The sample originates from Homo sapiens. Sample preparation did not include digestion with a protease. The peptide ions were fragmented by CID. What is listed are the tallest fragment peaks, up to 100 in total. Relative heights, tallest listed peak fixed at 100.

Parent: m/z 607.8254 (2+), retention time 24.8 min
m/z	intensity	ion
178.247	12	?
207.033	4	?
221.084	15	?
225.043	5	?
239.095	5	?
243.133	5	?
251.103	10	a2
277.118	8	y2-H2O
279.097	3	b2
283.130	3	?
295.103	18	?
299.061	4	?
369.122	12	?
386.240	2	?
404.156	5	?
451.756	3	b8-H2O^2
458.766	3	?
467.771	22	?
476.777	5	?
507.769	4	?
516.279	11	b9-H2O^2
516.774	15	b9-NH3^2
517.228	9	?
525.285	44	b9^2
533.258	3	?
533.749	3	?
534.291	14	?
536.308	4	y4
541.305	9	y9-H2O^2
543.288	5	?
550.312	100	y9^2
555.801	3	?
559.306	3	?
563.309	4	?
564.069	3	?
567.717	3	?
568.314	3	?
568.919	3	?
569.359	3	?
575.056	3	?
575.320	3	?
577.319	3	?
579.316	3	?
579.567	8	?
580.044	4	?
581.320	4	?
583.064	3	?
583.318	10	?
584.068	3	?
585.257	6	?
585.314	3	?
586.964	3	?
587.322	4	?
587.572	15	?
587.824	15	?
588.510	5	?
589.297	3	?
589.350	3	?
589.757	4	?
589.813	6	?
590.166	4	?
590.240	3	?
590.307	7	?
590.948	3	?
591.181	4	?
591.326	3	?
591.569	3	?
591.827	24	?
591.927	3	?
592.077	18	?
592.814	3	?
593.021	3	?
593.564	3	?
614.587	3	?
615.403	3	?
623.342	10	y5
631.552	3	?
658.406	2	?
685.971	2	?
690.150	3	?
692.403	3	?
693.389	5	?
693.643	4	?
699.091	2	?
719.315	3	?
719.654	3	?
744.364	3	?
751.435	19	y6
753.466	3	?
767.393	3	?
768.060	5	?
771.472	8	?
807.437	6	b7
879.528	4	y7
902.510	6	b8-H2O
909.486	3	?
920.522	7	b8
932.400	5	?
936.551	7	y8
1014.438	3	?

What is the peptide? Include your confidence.
#1 DYGKKSKLEF [almost certain]

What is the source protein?
Tubulin alpha-1A chain (TUBA1A, Q71U36), residues 160 to 169 (other genes whose proteins hold it: 5).

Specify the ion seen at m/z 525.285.
Assignment for m/z 525.285: b9^2, i.e. the first 9 residues (DYGKKSKLE), charge 2+.

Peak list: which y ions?
y4, y5, y6, y7, y8 and y9.